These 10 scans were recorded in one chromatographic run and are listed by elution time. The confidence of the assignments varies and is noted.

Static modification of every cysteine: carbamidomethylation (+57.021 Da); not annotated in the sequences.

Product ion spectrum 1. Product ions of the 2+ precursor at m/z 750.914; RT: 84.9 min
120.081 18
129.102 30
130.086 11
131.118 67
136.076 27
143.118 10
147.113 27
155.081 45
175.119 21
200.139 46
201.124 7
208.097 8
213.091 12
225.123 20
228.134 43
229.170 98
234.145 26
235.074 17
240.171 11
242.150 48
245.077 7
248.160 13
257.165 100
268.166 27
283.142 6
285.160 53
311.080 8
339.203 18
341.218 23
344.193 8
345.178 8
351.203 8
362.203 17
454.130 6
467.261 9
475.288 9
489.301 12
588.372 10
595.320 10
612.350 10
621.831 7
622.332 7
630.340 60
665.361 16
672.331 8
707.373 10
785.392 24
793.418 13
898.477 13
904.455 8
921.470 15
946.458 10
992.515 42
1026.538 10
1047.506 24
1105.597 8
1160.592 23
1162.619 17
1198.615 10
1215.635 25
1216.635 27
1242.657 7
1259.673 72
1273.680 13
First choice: LQPGIAQQW(kyn)IQSK
Assignment confidence: 90%
Calculated mass: 1499.8096 Da
From protein: Receptor-interacting serine/threonine-protein kinase 2 (RIPK2, O43353)
Stretches of unproven order: L1-Q2
Annotated peaks: 1259.673 [y11], 630.340 [y11++], 242.150 [b2], 992.515 [y8], 129.102 [y1-H2O], 268.166 [PGI internal], 147.113 [y1], 234.145 [y2], 225.123 [b2-NH3], 339.203 [b3], 362.203 [y3], 1162.619 [y10], 665.361 [y5], 921.470 [y7], 793.418 [y6], 130.086 [y1-NH3], 1026.538 [b9], 595.320 [PGIAQQ internal], 467.261 [PGIAQ internal], 475.288 [y4], 345.178 [y3-NH3], 1105.597 [y9], 344.193 [y3-H2O], 904.455 [y7-NH3], 622.332 [y11-NH3++ isotope], 621.831 [y11-NH3++], 1242.657 [y11-NH3], 283.142 [QPG internal]

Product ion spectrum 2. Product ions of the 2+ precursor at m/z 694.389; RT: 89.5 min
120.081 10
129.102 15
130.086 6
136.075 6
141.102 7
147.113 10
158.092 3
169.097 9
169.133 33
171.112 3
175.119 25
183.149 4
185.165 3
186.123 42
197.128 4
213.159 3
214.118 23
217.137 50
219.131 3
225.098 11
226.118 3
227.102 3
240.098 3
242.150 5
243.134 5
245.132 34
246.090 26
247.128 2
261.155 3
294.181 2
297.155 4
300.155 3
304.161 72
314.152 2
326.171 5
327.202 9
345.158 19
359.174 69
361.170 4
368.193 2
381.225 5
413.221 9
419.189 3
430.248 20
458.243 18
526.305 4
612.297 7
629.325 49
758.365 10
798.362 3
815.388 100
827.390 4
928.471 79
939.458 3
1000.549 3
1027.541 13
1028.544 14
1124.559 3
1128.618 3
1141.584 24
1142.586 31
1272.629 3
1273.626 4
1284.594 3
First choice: none found

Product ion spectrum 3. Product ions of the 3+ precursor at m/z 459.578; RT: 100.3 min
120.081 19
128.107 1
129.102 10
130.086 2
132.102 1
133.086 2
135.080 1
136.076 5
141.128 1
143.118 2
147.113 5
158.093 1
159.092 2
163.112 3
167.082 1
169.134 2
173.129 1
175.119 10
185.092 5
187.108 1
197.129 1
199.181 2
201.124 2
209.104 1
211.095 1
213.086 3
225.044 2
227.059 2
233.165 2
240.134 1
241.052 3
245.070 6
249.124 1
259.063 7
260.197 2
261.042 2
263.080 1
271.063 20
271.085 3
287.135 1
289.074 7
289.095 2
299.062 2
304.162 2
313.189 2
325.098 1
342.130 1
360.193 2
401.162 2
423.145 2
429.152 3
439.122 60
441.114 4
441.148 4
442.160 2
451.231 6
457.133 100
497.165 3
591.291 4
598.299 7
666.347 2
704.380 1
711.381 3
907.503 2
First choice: (+26)-DAEKPVLFFER
Assignment confidence: 65%
Annotated peaks: 120.081 [imm(F)], 175.119 [y1], 598.299 [y4], 451.231 [y3], 185.092 [a2], 711.381 [y5], 213.086 [b2], 907.503 [y7], 666.347 [b6], 304.162 [y2], 342.130 [b3], 158.093 [y1-NH3], 287.135 [y2-NH3]

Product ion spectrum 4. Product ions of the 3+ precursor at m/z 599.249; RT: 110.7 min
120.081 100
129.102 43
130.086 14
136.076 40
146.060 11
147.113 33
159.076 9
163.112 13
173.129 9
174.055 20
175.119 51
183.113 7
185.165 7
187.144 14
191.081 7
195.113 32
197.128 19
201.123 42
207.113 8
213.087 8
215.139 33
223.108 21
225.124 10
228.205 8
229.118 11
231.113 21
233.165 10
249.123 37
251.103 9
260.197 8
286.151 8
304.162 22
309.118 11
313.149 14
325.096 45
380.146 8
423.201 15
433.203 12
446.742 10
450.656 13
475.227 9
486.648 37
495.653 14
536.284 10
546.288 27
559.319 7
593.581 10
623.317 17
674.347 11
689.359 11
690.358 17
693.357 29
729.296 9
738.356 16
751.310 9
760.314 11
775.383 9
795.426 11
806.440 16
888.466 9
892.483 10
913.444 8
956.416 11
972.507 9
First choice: EFAGEDTSDLFLEER, carrying a calcium ion in place of two protons (+37.947 Da) at an undetermined site
Assignment confidence: 90%
From protein: Exportin-1 (XPO1, O14980)
Annotated peaks: 120.081 [imm(F)], 175.119 [y1], 249.123 [a2], 693.357 [y5], 546.288 [y4], 304.162 [y2], 806.440 [y6], 433.203 [y3], 760.314 [y13++], 751.310 [y13-H2O++], 286.151 [y2-H2O]

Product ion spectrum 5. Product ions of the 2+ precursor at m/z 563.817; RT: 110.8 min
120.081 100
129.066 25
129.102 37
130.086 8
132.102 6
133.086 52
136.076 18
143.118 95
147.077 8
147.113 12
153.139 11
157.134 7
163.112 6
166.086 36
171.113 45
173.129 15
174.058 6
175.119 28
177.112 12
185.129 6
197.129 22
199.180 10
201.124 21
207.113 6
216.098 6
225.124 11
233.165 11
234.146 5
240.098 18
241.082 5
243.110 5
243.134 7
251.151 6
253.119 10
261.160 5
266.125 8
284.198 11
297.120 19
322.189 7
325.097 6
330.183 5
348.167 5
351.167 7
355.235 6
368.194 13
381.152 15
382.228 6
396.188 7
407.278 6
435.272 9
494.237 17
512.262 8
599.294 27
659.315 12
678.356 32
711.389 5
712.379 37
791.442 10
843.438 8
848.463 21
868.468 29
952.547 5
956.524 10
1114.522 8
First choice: AVLALHQDLF
Assignment confidence: 99%
Calculated mass: 1125.6182 Da
From protein: Serine/threonine-protein kinase mTOR (MTOR, P42345)
Stretches of unproven order: A1-V2, H6-D8
Annotated peaks: 120.081 [imm(F)], 143.118 [a2], 171.113 [b2], 166.086 [y1], 848.463 [b8], 494.237 [LHQD internal], 381.152 [HQD internal], 659.315 [y5], 284.198 [b3], 956.524 [y8], 435.272 [LALH internal], 843.438 [y7], 322.189 [ALH internal], 355.235 [b4], 261.160 [y2-H2O]

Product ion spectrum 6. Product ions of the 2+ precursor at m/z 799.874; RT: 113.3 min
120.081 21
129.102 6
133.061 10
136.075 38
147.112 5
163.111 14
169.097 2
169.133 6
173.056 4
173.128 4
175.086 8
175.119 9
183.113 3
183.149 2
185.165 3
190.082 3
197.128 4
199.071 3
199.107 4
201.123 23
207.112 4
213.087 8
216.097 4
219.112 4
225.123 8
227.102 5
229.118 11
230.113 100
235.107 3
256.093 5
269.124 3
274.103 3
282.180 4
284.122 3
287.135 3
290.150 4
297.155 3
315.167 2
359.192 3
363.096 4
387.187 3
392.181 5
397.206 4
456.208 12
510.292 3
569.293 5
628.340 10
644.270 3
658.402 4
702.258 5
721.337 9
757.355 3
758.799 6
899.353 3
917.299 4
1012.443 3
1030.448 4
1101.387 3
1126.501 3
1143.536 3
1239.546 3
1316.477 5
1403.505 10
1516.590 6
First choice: DTGISCDPALLPEPN
Assignment confidence: 85%
Calculated mass: 1597.7294 Da
From protein: 5'-AMP-activated protein kinase subunit beta-1 (PRKAB1, Q9Y478)
Stretches of unproven order: D1-G3, S5-L10, P12-E13
Annotated peaks: 230.113 [y2], 456.208 [y4], 133.061 [y1], 213.087 [y2-NH3], 569.293 [y5], 256.093 [b3-H2O], 397.206 [DPAL internal], 1030.448 [b10], 282.180 [PAL internal], 363.096 [SCD internal], 1012.443 [b10-H2O], 899.353 [b9-H2O], 359.192 [a4], 274.103 [b3], 387.187 [b4], 1143.536 [b11], 199.071 [b2-H2O], 284.122 [DPA internal]

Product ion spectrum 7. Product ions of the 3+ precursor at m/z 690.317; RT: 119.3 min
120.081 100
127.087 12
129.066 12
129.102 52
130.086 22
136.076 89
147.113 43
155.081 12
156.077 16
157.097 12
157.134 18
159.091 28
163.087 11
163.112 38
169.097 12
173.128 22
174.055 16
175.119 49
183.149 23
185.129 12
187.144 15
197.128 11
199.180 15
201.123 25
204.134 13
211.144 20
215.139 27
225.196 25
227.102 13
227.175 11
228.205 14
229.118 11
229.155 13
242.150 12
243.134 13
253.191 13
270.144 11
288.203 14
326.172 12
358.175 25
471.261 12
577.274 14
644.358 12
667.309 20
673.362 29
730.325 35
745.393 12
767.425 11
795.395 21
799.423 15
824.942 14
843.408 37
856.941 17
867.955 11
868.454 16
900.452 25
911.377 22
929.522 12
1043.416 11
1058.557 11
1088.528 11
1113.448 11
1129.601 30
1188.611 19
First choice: WM(ox)APEVILAMDEGQYDGK
Assignment confidence: 55%
Runners-up: W(ox)MAPEVILAMDEGQYDGK (confidence 25%)
The doubt is over which residue is modified.
Annotated peaks for the first candidate: 136.076 [imm(Y)], 129.102 [y1-H2O], 147.113 [y1], 843.408 [b7], 730.325 [b6], 159.091 [imm(W)], 911.377 [y8], 130.086 [y1-NH3], 667.309 [y6], 204.134 [y2], 326.172 [PEV internal], 1113.448 [y10]

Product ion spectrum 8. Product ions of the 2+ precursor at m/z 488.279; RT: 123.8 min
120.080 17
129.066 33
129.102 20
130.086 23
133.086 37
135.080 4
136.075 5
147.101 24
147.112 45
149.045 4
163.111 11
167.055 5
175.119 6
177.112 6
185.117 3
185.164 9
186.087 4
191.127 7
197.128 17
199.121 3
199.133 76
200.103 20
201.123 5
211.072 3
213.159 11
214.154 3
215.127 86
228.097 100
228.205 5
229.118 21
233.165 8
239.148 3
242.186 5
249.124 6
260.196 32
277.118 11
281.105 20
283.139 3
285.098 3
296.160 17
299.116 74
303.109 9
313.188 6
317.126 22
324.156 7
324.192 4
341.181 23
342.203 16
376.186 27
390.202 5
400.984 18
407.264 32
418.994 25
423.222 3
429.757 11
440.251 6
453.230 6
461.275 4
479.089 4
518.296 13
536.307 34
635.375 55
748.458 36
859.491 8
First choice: (ac)-GQLVEFLK
Assignment confidence: 85%
Calculated mass: 974.5437 Da
From protein: Cyclin-G-associated kinase (GAK, O14976)
Stretches of unproven order: G1-Q2
Annotated peaks: 228.097 [b2], 635.375 [y5], 147.112 [y1], 748.458 [y6], 536.307 [y4], 407.264 [y3], 260.196 [y2], 376.186 [VEF internal], 341.181 [b3], 130.086 [y1-NH3], 229.118 [VE internal], 129.102 [y1-H2O], 200.103 [a2], 120.080 [imm(F)], 342.203 [LVE internal], 518.296 [y4-H2O], 429.757 [y7-H2O++], 213.159 [LV internal], 277.118 [EF internal], 185.164 [LV-CO internal], 859.491 [y7-NH3], 324.156 [b3-NH3], 313.188 [a3], 440.251 [b4], 249.124 [EF-CO internal], 242.186 [y2-H2O], 390.202 [EFL internal], 201.123 [VE-CO internal], 324.192 [LVE-H2O internal], 423.222 [b4-NH3], 211.072 [b2-NH3]

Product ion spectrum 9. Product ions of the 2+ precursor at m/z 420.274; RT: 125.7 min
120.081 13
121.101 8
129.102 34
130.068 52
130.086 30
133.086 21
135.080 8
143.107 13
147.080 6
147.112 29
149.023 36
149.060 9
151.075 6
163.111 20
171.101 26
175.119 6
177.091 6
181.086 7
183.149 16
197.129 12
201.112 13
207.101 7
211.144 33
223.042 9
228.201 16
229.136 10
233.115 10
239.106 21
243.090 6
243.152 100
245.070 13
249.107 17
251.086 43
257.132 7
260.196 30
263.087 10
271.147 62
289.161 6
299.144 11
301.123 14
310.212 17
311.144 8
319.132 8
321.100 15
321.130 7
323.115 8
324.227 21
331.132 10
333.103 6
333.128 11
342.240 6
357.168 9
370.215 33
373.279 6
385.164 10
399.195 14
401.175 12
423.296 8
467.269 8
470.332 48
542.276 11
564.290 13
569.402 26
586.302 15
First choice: (+26)-LMVPLLK
Assignment confidence: 85%
Calculated mass: 838.5350 Da
Stretches of unproven order: L1-M2
Annotated peaks: 243.152 [a2], 271.147 [b2], 470.332 [y4], 129.102 [y1-H2O], 370.215 [b3], 260.196 [y2], 130.086 [y1-NH3], 147.112 [y1], 569.402 [y5], 324.227 [PLL internal], 310.212 [VPL internal], 467.269 [b4], 423.296 [VPLL internal], 373.279 [y3]

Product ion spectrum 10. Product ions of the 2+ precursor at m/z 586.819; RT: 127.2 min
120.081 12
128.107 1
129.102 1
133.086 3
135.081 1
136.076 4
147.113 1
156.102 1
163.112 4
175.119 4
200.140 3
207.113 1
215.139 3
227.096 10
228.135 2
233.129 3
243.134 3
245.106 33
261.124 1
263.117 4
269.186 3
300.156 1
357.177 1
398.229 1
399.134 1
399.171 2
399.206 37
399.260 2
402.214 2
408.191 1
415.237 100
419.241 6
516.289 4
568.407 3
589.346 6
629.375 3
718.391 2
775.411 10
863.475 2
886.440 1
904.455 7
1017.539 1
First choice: (ac)-LLEGEGLPFR
Assignment confidence: 90%
Calculated mass: 1171.6237 Da
From protein: Proto-oncogene tyrosine-protein kinase receptor Ret (RET, P07949)
Stretches of unproven order: G6-L7, P8-F9
Annotated peaks: 120.081 [imm(F)], 775.411 [y7], 904.455 [y8], 419.241 [y3], 589.346 [y5], 175.119 [y1], 269.186 [b2], 402.214 [y3-NH3], 718.391 [y6], 398.229 [b3], 128.107 [a1], 1017.539 [y9], 886.440 [y8-H2O], 156.102 [b1]

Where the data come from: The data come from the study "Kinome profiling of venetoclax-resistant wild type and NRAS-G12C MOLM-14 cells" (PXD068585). Organism(s): Homo sapiens. Experimental condition: strain: MOLM-14; material: cells; genotype: NRAS G12C; extract: multiplexed kinase inhibitor bead enrichment. Proteins were proteolysed with trypsin. Setup: Q Exactive HF, HCD.